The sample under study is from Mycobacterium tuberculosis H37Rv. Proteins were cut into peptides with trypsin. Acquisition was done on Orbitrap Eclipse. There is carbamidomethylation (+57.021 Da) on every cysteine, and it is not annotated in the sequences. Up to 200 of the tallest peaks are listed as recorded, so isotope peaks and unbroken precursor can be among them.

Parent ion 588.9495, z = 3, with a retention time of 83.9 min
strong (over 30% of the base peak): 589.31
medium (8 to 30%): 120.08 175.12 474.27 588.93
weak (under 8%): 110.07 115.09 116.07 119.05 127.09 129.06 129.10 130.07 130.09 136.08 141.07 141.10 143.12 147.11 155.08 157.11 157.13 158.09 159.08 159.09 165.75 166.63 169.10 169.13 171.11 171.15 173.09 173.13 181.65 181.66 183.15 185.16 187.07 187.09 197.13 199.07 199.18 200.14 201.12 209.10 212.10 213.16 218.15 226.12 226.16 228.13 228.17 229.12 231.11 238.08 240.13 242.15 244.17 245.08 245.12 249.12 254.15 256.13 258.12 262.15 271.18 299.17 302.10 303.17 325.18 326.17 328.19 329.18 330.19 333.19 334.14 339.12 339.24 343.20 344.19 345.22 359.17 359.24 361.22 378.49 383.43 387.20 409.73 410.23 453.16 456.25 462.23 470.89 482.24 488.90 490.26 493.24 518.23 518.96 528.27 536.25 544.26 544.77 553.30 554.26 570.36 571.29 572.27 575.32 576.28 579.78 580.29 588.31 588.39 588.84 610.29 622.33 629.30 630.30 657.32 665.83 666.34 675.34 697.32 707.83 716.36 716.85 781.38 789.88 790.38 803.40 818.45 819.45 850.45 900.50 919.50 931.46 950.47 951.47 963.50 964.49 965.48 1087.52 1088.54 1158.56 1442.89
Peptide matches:
* DAFTATAHFQVNEASR - 99%
Modifications: none | Chemical formula: C76H113N23O26 | Precursor error: +2.2 ppm | Intensity explained: 20% | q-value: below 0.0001 | Species: Mycobacterium tuberculosis | Observed mass: 1763.827 Da | Order taken from the database: D1-A2
Peak assignments: 110.07 Imm-H, 120.08 Imm-F, 157.11 y1-H2O+, 158.09 y1-NH3+, 159.08 a2+, 175.12 y1+, 187.07 b2+, 245.12 y2-NH3+, 262.15 y2+, 333.19 y3+, 334.14 b3+, 462.23 y4+, 544.26 y9++, 544.77 y9++ iso1, 576.28 y5+, 579.78 y10++, 630.30 y11++, 657.32 y6-H2O+, 665.83 y12++, 675.34 y6+, 707.83 b13-H2O++, 716.36 y13++, 716.85 y13++ iso1, 781.38 y14-NH3++, 789.88 y14++, 790.38 y14++ iso1, 803.40 y7+, 950.47 y8+, 951.47 y8+ iso1, 1087.52 y9+, 1158.56 y10+